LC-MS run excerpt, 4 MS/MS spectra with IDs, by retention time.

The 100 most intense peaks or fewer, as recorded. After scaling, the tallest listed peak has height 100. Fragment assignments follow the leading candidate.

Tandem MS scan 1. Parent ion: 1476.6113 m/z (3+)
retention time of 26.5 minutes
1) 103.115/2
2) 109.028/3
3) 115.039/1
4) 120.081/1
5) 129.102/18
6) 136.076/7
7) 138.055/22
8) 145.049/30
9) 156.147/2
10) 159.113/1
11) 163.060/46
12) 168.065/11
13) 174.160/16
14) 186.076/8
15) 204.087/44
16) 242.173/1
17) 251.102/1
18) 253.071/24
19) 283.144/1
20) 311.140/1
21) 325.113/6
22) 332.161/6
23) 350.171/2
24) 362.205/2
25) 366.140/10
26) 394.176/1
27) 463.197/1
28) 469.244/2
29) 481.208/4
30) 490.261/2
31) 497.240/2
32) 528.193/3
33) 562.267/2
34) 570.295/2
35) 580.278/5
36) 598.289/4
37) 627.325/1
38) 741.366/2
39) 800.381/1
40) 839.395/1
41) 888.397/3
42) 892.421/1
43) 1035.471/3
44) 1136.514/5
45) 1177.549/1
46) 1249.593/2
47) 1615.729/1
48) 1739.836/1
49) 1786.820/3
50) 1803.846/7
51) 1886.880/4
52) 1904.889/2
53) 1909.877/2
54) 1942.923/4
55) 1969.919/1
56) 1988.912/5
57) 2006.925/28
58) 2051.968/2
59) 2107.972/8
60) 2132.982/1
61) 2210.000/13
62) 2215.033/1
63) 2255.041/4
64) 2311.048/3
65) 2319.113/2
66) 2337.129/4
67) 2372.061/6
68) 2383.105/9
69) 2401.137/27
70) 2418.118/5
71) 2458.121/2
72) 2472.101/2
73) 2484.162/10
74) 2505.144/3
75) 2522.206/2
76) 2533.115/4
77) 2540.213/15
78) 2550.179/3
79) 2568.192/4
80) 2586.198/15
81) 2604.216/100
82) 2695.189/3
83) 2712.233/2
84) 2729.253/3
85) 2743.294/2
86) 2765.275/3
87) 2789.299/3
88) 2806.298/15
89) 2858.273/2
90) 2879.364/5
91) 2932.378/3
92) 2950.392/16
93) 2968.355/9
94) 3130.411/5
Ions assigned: 120.08 = F immonium; 129.10 = y1-H2O; 136.08 = Y immonium; 138.06 = ox HexNAc fragment; 168.07 = ox HexNAc-2H2O; 186.08 = ox HexNAc-H2O; 204.09 = ox HexNAc; 251.10 = int SY; 283.14 = int YF-CO; 311.14 = int YF; 332.16 = b3-H2O; 350.17 = b3; 362.21 = y4; 366.14 = ox HexHexNAc; 469.24 = a4; 490.26 = y5; 497.24 = b4; 528.19 = ox Hex2HexNAc; 570.30 = a5; 580.28 = b5-H2O; 598.29 = b5; 627.33 = y6; 741.37 = y7; 839.40 = b8; 888.40 = y8; 1035.47 = y9; 1136.51 = y10; 1249.59 = y11; 1786.82 = y17-NH3; 1803.85 = y17; 1886.88 = y18-H2O; 1904.89 = y18; 2051.97 = y19; 2215.03 = y20; 2255.04 = b21; 2401.14 = Y0; 2604.22 = Y1
Matches:
- VSYFTPGSAQN[+2026.6870]LTFM[+15.9949]NHQGGTK (90%)

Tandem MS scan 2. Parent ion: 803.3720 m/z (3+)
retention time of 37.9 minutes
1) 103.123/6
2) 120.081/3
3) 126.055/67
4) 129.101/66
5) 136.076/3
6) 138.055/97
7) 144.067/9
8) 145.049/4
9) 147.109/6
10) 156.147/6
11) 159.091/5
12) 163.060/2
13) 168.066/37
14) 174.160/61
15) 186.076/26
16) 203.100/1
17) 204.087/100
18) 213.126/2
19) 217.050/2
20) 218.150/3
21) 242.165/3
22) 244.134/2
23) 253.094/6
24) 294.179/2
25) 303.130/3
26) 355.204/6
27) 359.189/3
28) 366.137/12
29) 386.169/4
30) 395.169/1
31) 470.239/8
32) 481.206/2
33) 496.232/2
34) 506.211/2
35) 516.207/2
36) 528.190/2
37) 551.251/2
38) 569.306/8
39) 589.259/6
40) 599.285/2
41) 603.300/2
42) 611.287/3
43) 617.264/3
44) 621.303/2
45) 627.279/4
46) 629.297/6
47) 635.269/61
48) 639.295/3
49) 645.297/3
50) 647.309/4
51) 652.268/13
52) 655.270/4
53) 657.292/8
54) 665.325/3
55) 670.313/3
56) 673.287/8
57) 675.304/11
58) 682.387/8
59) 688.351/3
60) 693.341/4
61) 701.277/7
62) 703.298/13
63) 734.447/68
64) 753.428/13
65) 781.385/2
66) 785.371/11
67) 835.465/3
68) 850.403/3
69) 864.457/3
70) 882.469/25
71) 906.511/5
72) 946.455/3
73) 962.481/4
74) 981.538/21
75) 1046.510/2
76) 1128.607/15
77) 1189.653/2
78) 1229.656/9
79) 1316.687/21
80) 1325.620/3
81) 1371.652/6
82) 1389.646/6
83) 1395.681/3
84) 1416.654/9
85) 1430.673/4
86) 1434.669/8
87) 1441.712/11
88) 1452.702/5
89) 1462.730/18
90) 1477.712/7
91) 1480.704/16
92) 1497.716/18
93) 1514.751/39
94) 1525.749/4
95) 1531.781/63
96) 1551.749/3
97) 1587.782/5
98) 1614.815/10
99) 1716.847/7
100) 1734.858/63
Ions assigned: 120.08 = F immonium; 129.10 = y1-H2O; 138.06 = ox HexNAc fragment; 144.07 = ox HexNAc fragment; 168.07 = ox HexNAc-2H2O; 186.08 = ox HexNAc-H2O; 204.09 = ox HexNAc; 218.15 = y2; 253.09 = int DH; 303.13 = b3; 366.14 = ox HexHexNAc; 386.17 = b4-H2O; 470.24 = y4; 528.19 = ox Hex2HexNAc; 551.25 = b5; 569.31 = y5; 682.39 = y6; 693.34 = b13^2+; 753.43 = y7; 850.40 = b8; 864.46 = y8-H2O; 882.47 = y8; 946.46 = b9-NH3; 981.54 = y9; 1128.61 = y10; 1229.66 = y11; 1316.69 = y12; 1531.78 = Y0; 1734.86 = Y1
Matches:
- TNSTFVEALVDHAK with an N-glycan of about 876 Da, composition not settled (90%)

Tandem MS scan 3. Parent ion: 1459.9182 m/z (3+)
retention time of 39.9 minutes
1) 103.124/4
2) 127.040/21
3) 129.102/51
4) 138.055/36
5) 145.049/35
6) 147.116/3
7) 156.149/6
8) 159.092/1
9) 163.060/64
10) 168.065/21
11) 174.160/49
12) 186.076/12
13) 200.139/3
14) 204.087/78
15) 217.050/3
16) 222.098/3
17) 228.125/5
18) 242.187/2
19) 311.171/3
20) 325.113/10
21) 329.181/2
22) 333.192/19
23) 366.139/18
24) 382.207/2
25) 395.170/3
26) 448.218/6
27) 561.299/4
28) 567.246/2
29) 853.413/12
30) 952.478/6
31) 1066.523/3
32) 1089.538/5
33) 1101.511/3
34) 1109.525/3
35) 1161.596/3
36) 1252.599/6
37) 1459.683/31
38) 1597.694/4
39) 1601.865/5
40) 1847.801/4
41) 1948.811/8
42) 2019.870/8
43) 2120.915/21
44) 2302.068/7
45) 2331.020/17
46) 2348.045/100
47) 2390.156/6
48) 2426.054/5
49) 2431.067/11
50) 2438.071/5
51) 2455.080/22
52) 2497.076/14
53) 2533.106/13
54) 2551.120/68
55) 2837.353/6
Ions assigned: 129.10 = y1-H2O; 138.06 = ox HexNAc fragment; 147.12 = y1; 159.09 = W immonium; 168.07 = ox HexNAc-2H2O; 186.08 = ox HexNAc-H2O; 200.14 = a2; 204.09 = ox HexNAc; 311.17 = b3-H2O; 329.18 = b3; 333.19 = y2; 366.14 = ox HexHexNAc; 382.21 = b4-H2O; 448.22 = y3; 561.30 = y4; 853.41 = y6; 952.48 = y7; 1089.54 = y8; 1252.60 = y9; 1597.69 = y12; 1847.80 = y14; 1948.81 = y15; 2019.87 = y16; 2120.92 = y17; 2348.05 = Y0; 2551.12 = Y1
Matches:
- NLTATSYDDDYHVYEIDWK carrying about 2029 Da of N-glycan of unsettled composition, taking the precursor as the M+1 isotope peak (90%)

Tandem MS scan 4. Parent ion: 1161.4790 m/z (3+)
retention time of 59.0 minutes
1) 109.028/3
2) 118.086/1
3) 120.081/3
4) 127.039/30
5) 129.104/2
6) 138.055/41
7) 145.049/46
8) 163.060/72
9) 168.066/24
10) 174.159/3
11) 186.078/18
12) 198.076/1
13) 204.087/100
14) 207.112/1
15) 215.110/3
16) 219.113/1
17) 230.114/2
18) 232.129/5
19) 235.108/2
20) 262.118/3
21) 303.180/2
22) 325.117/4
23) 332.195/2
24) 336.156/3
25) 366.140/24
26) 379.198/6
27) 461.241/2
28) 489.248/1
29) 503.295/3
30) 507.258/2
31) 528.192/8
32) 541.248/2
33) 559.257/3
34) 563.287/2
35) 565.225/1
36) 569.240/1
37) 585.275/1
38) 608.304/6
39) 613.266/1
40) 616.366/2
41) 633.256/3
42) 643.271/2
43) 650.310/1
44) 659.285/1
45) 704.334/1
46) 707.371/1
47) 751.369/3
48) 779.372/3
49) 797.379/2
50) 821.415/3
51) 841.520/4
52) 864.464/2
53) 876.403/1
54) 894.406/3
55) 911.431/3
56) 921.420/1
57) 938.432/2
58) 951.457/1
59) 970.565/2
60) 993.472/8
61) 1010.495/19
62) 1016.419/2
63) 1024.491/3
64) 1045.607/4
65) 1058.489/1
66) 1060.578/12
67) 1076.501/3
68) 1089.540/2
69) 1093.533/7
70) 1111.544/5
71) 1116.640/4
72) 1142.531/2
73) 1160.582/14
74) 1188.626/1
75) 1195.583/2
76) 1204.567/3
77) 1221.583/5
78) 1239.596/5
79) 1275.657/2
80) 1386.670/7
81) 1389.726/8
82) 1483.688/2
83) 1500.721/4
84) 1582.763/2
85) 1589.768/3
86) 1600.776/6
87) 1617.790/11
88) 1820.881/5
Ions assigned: 118.09 = y1; 120.08 = F immonium; 138.06 = ox HexNAc fragment; 168.07 = ox HexNAc-2H2O; 186.08 = ox HexNAc-H2O; 204.09 = ox HexNAc; 207.11 = a2; 230.11 = int TQ; 232.13 = y2; 235.11 = b2; 262.12 = int FN; 336.16 = b3; 366.14 = ox HexHexNAc; 379.20 = y3; 489.25 = y4-H2O; 507.26 = y4; 528.19 = ox Hex2HexNAc; 563.29 = b5; 608.30 = y5; 650.31 = b6; 707.37 = y6; 779.37 = b7-H2O; 797.38 = b7; 821.42 = y7; 894.41 = b8-NH3; 911.43 = b8; 951.46 = y8-NH3; 993.47 = b9-NH3; 1010.50 = b9; 1093.53 = b10-H2O; 1111.54 = b10; 1221.58 = b11-H2O; 1239.60 = b11; 1386.67 = b12; 1483.69 = b13-NH3; 1500.72 = b13; 1617.79 = Y0; 1820.88 = Y1
Matches:
- AYTINSFN[+1864.6342]VTQFNV (90%)

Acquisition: Proteolytic enzyme: trypsin.